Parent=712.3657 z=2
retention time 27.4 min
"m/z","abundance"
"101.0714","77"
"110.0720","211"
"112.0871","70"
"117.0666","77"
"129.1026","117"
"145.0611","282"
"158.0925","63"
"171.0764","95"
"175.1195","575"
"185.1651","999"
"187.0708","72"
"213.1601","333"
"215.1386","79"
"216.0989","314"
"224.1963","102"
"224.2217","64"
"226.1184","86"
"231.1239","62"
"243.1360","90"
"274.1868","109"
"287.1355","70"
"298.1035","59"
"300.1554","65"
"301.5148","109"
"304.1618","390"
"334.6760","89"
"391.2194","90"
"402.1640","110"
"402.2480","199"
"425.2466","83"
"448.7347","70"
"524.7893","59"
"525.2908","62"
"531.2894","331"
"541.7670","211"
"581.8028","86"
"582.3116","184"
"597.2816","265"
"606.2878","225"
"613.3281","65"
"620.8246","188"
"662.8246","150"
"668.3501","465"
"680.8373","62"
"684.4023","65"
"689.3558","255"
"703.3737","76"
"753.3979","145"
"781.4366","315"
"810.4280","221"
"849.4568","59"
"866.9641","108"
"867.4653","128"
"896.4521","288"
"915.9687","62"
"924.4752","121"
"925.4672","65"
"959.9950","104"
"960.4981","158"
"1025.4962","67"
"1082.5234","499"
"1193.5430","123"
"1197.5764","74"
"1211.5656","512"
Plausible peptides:
* VLEGEDLHEQVR: confident
Elemental formula: C60H98N18O22 | Species: Streptomyces peucetius | Neutral mass: 1422.717 Da | Residues the ladder does not order: none
Fragment ions: 101.0714 -> immonium Q, 110.0720 -> immonium H, 112.0871 -> immonium R-NH3, 158.0925 -> y1-NH3, 175.1195 -> y1, 185.1651 -> a2, 187.0708 -> EG internal, 213.1601 -> b2, 215.1386 -> LE-CO internal, 243.1360 -> LE internal, 274.1868 -> y2, 300.1554 -> LEG internal, 391.2194 -> y6++, 402.2480 -> y3, 448.7347 -> y7++, 531.2894 -> y4, 541.7670 -> y9++, 597.2816 -> y10-H2O++, 606.2878 -> y10++, 662.8246 -> y11++, 668.3501 -> y5, 781.4366 -> y6, 896.4521 -> y7, 1025.4962 -> y8, 1082.5234 -> y9, 1193.5430 -> y10-H2O, 1211.5656 -> y10

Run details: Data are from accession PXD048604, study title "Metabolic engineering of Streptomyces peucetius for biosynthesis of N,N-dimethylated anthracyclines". The sample was sourced from Streptomyces peucetius subsp. caesius. The digesting enzyme was trypsin. Fragment spectra were generated by HCD and measured on Q Exactive HF.